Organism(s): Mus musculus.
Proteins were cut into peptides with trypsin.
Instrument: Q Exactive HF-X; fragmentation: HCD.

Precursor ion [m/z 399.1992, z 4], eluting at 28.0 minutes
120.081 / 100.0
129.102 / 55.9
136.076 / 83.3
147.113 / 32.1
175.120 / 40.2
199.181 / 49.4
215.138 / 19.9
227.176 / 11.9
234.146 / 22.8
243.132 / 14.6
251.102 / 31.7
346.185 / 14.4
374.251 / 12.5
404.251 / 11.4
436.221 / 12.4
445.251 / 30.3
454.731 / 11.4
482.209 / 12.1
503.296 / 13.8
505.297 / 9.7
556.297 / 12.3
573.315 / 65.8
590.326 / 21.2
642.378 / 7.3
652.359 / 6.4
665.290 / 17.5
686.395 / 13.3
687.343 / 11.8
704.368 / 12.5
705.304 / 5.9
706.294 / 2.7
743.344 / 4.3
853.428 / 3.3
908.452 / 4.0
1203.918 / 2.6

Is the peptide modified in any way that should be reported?
No, none.

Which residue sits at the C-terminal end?
It is lysine (K).

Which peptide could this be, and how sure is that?
  YSHGAGLGFNSEARK (prob. 99%)

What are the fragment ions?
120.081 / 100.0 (F immonium)
129.102 / 55.9 (y1-H2O)
136.076 / 83.3 (Y immonium)
147.113 / 32.1 (y1)
175.120 / 40.2 (unassigned)
199.181 / 49.4 (unassigned)
215.138 / 19.9 (unassigned)
227.176 / 11.9 (unassigned)
234.146 / 22.8 (unassigned)
243.132 / 14.6 (unassigned)
251.102 / 31.7 (b2)
346.185 / 14.4 (unassigned)
374.251 / 12.5 (y3)
404.251 / 11.4 (unassigned)
436.221 / 12.4 (unassigned)
445.251 / 30.3 (unassigned)
454.731 / 11.4 (y8^2)
482.209 / 12.1 (unassigned)
503.296 / 13.8 (y4)
505.297 / 9.7 (unassigned)
556.297 / 12.3 (unassigned)
573.315 / 65.8 (unassigned)
590.326 / 21.2 (y5)
642.378 / 7.3 (unassigned)
652.359 / 6.4 (unassigned)
665.290 / 17.5 (unassigned)
686.395 / 13.3 (unassigned)
687.343 / 11.8 (y6-NH3)
704.368 / 12.5 (y6)
705.304 / 5.9 (unassigned)
706.294 / 2.7 (unassigned)
743.344 / 4.3 (b8)
853.428 / 3.3 (unassigned)
908.452 / 4.0 (y8)
1203.918 / 2.6 (unassigned)

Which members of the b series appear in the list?
b2 and b8.